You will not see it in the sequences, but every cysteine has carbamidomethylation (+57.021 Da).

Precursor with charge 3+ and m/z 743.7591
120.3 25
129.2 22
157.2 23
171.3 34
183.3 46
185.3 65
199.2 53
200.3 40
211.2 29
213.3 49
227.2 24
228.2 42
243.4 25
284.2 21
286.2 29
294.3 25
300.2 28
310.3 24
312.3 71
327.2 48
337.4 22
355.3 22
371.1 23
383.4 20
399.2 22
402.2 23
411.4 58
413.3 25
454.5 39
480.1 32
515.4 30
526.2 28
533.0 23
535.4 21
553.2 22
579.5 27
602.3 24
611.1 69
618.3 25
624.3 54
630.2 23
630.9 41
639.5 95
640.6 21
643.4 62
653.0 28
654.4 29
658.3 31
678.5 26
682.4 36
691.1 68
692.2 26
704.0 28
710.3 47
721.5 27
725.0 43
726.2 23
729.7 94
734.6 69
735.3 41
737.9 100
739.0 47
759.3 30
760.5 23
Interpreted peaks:
- 611.1: y12^2
- 639.5: y13^2
- 704.0: y14^2
- 199.2: b2
- 312.3: b3
- 411.4: b4
- 129.2: y1-18
- 294.3: b3-18
- 579.5: b6-18
- 171.3: a2
- 710.3: y21^3 or b7
- 737.9: precursor-18^3
Matches:
- TPLVSVLLEGPPHSGK[Carbamyl]TALAAK (35%)
Observed mass: 2228.255 Da

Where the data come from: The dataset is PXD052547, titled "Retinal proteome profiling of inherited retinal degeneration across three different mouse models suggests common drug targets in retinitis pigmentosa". The sample was taken from Mus musculus. Sample conditions: material: retina; genotype: RhoP23H/WT heterozygous; health: retinitis pigmentosa model (autosomal dominant). The proteins underwent trypsin digestion. Acquisition: HCD on Orbitrap Fusion Lumos. MS2 resolution: low (0.5 m/z tolerance).